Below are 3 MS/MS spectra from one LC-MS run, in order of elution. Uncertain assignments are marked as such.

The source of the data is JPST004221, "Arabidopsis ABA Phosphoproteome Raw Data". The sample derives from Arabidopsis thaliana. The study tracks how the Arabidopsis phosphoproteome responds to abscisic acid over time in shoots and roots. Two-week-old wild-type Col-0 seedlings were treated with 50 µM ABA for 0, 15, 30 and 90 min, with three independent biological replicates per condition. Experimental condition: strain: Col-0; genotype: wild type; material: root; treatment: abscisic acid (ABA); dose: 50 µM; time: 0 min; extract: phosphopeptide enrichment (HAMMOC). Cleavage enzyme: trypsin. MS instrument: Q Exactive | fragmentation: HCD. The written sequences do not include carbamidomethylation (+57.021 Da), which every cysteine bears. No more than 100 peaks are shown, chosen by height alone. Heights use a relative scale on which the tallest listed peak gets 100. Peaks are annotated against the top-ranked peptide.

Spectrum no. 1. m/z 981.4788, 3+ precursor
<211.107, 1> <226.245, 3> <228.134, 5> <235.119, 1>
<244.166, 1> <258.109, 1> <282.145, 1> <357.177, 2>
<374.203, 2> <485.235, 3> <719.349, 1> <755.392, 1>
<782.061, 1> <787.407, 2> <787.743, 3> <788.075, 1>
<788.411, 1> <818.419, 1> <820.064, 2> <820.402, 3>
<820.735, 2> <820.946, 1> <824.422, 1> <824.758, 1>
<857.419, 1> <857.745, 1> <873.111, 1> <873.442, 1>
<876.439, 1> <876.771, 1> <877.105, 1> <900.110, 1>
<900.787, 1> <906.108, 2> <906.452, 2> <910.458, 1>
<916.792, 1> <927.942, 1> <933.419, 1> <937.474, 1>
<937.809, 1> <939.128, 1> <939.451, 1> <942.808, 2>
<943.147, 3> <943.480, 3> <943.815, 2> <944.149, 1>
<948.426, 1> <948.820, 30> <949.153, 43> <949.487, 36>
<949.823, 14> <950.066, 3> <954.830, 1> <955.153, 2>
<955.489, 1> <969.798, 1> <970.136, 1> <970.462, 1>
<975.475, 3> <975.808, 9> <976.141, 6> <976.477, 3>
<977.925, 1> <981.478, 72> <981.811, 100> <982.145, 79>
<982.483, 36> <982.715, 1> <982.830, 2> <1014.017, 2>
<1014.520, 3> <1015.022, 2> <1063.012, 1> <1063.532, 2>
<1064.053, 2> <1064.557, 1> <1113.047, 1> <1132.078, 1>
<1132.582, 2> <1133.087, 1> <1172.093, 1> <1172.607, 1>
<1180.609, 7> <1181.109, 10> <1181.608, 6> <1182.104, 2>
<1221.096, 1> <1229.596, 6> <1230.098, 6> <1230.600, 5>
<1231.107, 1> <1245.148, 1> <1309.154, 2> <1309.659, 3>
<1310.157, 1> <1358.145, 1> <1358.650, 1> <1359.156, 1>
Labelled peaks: 1063.012 y19++, 1229.596 y22++, 1358.145 y24++, 228.134 b2, 357.177 b3, 485.235 b4, 719.349 b6, 818.419 b7, 820.946 y16-H3PO4++, 1014.017 y19-H3PO4++, 1132.078 y21-H3PO4++, 1180.609 y22-H3PO4++, 1309.154 y24-H3PO4++, 211.107 b2-NH3, 1221.096 b22-H2O++, 948.820 precursor-H3PO4+++, 975.475 precursor-H2O+++, 975.808 precursor-NH3+++, 981.478 precursor+++, 235.119 internal PH, 258.109 internal QE, 282.145 internal PSP, 949.153 precursor-H3PO4+++ M+1, 949.487 precursor-H3PO4+++ M+2, 949.823 precursor-H3PO4+++ M+3, 976.141 precursor-NH3+++ M+1, 976.477 precursor-NH3+++ M+2, 981.811 precursor+++ M+1, 982.145 precursor+++ M+2, 982.483 precursor+++ M+3, 1014.520 y19-H3PO4++ M+1, 1015.022 y19-H3PO4++ M+2, 1132.582 y21-H3PO4++ M+1, 1133.087 y21-H3PO4++ M+2, 1181.109 y22-H3PO4++ M+1, 1181.608 y22-H3PO4++ M+2, 1182.104 y22-H3PO4++ M+3, 1230.098 y22++ M+1, 1230.600 y22++ M+2, 1231.107 y22++ M+3, 1309.659 y24-H3PO4++ M+1, 1310.157 y24-H3PO4++ M+2, 1358.650 y24++ M+1, 1359.156 y24++ M+2
Peptide: VQEQPHVEQESAFSTRPSPARPVS(+79.97)AK
Match probability: 85%
Not ruled out: VQEQPHVEQESAFSTRPS(+79.97)PARPVSAK (5%)
Elemental formula: C123H197N38O44P; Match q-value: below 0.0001

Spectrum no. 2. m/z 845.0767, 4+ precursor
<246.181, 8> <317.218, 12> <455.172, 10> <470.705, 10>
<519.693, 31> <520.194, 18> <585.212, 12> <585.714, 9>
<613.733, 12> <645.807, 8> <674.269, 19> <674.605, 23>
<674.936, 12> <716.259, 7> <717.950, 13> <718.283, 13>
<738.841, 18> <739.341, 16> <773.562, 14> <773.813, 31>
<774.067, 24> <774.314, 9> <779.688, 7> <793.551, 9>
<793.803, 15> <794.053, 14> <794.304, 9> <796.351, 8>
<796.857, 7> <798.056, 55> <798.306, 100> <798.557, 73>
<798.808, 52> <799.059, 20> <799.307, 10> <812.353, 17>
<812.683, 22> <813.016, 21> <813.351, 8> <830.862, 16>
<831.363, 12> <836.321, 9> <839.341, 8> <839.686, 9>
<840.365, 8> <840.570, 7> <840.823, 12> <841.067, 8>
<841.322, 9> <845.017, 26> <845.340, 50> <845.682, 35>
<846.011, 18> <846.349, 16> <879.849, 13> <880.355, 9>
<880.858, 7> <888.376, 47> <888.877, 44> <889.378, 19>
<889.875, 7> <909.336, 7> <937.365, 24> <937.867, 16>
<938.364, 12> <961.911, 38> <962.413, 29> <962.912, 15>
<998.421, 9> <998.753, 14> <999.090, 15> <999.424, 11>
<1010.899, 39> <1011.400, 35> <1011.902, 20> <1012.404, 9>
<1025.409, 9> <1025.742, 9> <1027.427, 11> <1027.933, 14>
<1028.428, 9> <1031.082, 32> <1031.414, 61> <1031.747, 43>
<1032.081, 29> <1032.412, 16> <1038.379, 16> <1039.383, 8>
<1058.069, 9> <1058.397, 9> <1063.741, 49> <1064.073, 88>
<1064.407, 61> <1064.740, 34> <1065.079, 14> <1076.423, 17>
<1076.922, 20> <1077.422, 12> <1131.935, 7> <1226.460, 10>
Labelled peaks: 246.181 y2, 317.218 y3, 645.807 y11++, 738.841 y13++, 796.351 y14++, 879.849 y15++, 937.365 y16++, 1010.899 y17++, 674.269 y17+++, 1076.423 y18++, 717.950 y18+++, 1226.460 b11, 613.733 b11++, 830.862 y15-H3PO4++, 888.376 y16-H3PO4++, 961.911 y17-H3PO4++, 1027.427 y18-H3PO4++, 1131.935 y19-H2O++, 840.570 precursor-H2O++++, 840.823 precursor-NH3++++, 674.605 y17+++ M+1, 674.936 y17+++ M+2, 718.283 y18+++ M+1, 739.341 y13++ M+1, 796.857 y14++ M+1, 831.363 y15-H3PO4++ M+1, 841.067 precursor-NH3++++ M+1, 841.322 precursor-NH3++++ M+2, 880.355 y15++ M+1, 880.858 y15++ M+2, 888.877 y16-H3PO4++ M+1, 889.378 y16-H3PO4++ M+2, 889.875 y16-H3PO4++ M+3, 937.867 y16++ M+1, 938.364 y16++ M+2, 962.413 y17-H3PO4++ M+1, 962.912 y17-H3PO4++ M+2, 1011.400 y17++ M+1, 1011.902 y17++ M+2, 1012.404 y17++ M+3, 1027.933 y18-H3PO4++ M+1, 1028.428 y18-H3PO4++ M+2, 1076.922 y18++ M+1, 1077.422 y18++ M+2
Peptide: ST(+79.97)PAKNSDSEEMFDS(+79.97)DGEDEEEDKEVAVK
Match probability: 35%
Not ruled out: S(+79.97)TPAKNSDSEEMFDS(+79.97)DGEDEEEDKEVAVK (30%); STPAKNS(+79.97)DSEEMFDS(+79.97)DGEDEEEDKEVAVK (25%); STPAKNSDS(+79.97)EEMFDS(+79.97)DGEDEEEDKEVAVK (10%)

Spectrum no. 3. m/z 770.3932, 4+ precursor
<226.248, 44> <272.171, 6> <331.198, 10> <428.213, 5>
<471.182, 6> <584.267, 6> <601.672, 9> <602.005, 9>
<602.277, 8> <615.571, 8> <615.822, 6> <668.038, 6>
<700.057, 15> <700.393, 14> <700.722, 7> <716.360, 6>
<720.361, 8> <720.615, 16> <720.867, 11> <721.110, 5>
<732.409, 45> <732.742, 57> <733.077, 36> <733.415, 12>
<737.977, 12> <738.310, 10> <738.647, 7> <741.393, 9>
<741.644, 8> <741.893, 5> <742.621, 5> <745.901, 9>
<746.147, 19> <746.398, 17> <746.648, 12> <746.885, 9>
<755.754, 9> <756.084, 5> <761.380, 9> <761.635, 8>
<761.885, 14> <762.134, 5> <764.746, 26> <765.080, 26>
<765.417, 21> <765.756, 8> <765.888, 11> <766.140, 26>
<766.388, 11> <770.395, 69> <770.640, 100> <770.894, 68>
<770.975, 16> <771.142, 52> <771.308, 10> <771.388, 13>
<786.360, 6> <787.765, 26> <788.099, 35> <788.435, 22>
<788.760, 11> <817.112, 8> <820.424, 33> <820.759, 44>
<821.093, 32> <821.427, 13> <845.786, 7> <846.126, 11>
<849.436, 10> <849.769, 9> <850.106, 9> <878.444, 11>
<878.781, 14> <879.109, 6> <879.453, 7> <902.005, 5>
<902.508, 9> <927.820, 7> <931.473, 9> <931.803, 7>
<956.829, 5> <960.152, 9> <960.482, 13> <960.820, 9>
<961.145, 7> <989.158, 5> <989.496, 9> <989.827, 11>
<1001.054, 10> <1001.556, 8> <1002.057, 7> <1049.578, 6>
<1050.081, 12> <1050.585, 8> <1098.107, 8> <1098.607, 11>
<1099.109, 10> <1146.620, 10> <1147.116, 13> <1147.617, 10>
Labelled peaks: 331.198 y3, 902.005 y17++, 601.672 y17+++, 1001.054 y19++, 1049.578 y20++, 700.057 y20+++, 1098.107 y21++, 732.409 y21+++, 820.424 y23+++, 849.436 y24+++, 878.444 y25+++, 960.152 y28+++, 720.361 y28++++, 989.158 y29+++, 428.213 b5-H2O, 602.277 b7-H2O, 786.360 b9-H3PO4, 745.901 precursor-H3PO4++++, 765.888 precursor-H2O++++, 766.140 precursor-NH3++++, 770.395 precursor++++, 602.005 y17+++ M+1, 700.393 y20+++ M+1, 700.722 y20+++ M+2, 720.615 y28++++ M+1, 720.867 y28++++ M+2, 732.742 y21+++ M+1, 733.077 y21+++ M+2, 733.415 y21+++ M+3, 746.147 precursor-H3PO4++++ M+1, 746.398 precursor-H3PO4++++ M+2, 746.648 precursor-H3PO4++++ M+3, 766.388 precursor-NH3++++ M+1, 770.640 precursor++++ M+1, 770.894 precursor++++ M+2, 771.142 precursor++++ M+3, 820.759 y23+++ M+1, 821.093 y23+++ M+2, 821.427 y23+++ M+3, 849.769 y24+++ M+1, 850.106 y24+++ M+2, 878.781 y25+++ M+1, 879.109 y25+++ M+2, 902.508 y17++ M+1, 960.482 y28+++ M+1, 960.820 y28+++ M+2, 989.496 y29+++ M+1, 989.827 y29+++ M+2, 1001.556 y19++ M+1, 1002.057 y19++ M+2, 1050.081 y20++ M+1, 1050.585 y20++ M+2, 1098.607 y21++ M+1, 1099.109 y21++ M+2
Peptide: ISSGTSSPS(+79.97)PPPTPPSRPPFRPAGIAQPSK
Match probability: 85%
Not ruled out: other (15%)
Elemental formula: C133H213N38O44P; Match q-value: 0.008